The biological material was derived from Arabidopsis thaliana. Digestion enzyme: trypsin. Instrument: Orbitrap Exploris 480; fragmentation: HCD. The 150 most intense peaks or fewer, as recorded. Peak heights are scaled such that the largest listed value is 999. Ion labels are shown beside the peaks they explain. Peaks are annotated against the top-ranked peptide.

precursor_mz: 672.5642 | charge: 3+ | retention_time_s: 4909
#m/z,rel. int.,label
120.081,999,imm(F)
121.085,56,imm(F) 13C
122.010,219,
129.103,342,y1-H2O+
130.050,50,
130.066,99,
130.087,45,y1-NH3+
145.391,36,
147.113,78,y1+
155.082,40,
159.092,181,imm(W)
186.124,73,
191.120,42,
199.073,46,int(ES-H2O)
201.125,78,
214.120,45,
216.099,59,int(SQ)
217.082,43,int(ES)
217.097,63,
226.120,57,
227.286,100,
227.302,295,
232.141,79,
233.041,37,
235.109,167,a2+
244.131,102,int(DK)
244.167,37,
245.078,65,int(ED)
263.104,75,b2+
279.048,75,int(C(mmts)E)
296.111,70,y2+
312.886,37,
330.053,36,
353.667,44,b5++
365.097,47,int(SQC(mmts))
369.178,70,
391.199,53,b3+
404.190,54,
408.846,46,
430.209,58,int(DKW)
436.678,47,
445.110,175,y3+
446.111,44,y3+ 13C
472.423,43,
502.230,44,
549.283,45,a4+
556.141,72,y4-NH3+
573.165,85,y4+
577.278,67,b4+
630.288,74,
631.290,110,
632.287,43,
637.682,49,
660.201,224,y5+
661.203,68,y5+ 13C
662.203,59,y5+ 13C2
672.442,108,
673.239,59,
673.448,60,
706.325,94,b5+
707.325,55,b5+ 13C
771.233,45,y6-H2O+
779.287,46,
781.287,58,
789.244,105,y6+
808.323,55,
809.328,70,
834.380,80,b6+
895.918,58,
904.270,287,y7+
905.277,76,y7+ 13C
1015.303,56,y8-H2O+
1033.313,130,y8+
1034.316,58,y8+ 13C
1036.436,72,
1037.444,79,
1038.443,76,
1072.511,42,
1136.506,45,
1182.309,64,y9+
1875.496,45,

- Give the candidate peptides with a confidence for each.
  FDKWEQC(mmts)EDESQC(mmts)C(mmts)K (confidence 0.99)

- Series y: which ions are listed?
  y1, y2, y3, y4, y5, y6, y7, y8 and y9.

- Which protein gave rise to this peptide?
  Probable sucrose-phosphatase 3b (SPP3B, Q93XN8), residues 373 to 387; it is shared, with other genes numbering 1.